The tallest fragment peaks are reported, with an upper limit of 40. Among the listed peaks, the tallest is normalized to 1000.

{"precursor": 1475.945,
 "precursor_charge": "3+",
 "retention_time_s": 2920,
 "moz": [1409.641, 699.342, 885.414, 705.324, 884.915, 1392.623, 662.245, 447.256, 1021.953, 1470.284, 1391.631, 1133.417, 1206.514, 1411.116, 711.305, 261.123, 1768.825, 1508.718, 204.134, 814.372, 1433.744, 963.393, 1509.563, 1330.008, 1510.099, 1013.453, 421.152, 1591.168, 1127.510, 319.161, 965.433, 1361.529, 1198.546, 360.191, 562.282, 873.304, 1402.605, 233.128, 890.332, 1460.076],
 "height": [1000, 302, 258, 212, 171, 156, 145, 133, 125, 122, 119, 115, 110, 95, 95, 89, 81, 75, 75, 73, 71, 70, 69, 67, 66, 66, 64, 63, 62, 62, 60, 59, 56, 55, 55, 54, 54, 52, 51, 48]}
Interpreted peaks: 1409.64 y13, 699.34 y6, 885.41 y8, 705.32 y13^2, 884.92 y16^2, 1392.62 y13-NH3, 662.25 b6, 447.26 y4, 1021.95 y18^2, 1470.28 prec-NH3^3, 1391.63 y13-H2O, 1133.42 b10, 1411.12 y25^2, 261.12 internal PY, 1768.83 y16, 1508.72 y14, 204.13 y2, 814.37 y7, 421.15 internal C(cam)PY, 1127.51 y10, 319.16 y3, 1361.53 b12, 1198.55 y11, 360.19 internal PYV, 562.28 y5, 873.30 b8-NH3, 1402.61 y25-NH3^2, 233.13 internal PY-CO, 890.33 b8
Leading candidate: IGDTC(cam)DNNQDIDEDGHQNNLDNC(cam)PYVPNANQADHDKDGK
Estimated probability: 99%
Modified residues: carbamidomethylation on C5 and carbamidomethylation on C23; Elemental formula: C176H265N57O74S2; Theoretical neutral mass: 4424.8167 Da; Bonds covered: 18 of 38; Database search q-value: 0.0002; From protein: Thrombospondin-1 (THBS1, P07996); Taxon: Homo sapiens; Neutral mass: 4424.813 Da

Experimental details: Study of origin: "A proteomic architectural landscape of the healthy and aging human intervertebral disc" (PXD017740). Sample: Homo sapiens. Recorded for this sample: material: intervertebral disc; extract: 4M guanidine hydrochloride extract, tryptic peptides; fraction: high pH reversed-phase fraction 2. The sample was digested using trypsin. Measured on Orbitrap Fusion Lumos (HCD).